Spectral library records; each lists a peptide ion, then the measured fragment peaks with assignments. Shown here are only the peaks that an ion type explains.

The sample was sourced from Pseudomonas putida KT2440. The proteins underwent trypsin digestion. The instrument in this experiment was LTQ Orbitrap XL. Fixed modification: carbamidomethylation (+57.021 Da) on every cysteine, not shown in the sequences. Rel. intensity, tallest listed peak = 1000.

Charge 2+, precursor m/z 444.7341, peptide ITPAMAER
70.066=390 immonium P
86.097=527 immonium L/I
141.102=164 internal PA-CO
169.097=189 internal PA
175.118=103 y1
187.144=396 a2
215.138=206 b2
337.668=1000 y6++
375.195=60 y3
506.239=261 y4
577.276=293 y5
674.327=612 y6
Assignment confidence: firm, 99%